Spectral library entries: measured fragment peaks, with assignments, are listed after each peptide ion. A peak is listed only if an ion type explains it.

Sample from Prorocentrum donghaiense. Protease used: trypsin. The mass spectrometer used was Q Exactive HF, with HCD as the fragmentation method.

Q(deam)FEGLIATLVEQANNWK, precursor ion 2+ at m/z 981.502
120.081 60 F immonium
129.102 8 y1-H2O
130.086 9 y1-NH3
147.112 17 y1
159.091 12 W immonium
185.128 10 internal IA
199.180 12 internal LI-CO
201.122 9 internal VE-CO
215.138 7 internal TL
227.175 14 internal LI
229.093 8 internal NN
229.118 29 internal VE
258.107 7 internal EQ
268.164 20 internal IAT-H2O
277.117 31 b2
286.175 9 internal IAT
298.212 9 internal LIA
300.157 26 internal EGL
333.191 39 y2
342.201 22 internal LVE
357.173 7 internal VEQ
385.243 9 internal ATLV
413.238 16 internal EGLI
430.206 17 y3-NH3
445.167 11 b4-H2O
447.231 45 y3
463.180 99 b4
542.279 14 y9-H2O(2+)
544.250 22 y4-NH3
548.270 66 a5
558.252 20 b5-H2O
561.276 61 y4
576.265 91 b5
615.287 9 y5-NH3
632.312 58 y5
661.352 13 a6
689.347 30 b6
743.342 30 y6-NH3
843.424 17 b8-H2O
861.434 10 b8
871.403 11 y7-H2O
872.393 15 y7-NH3
889.412 64 y7
956.498 9 b9-H2O
971.454 11 y8-NH3
988.481 75 y8
1101.565 38 y9
1185.593 9 b11-NH3
1255.634 14 y11-H2O
1256.632 20 y11-NH3
1273.650 100 y11
1369.718 7 y12-NH3
1386.732 31 y12
ID confidence: 99%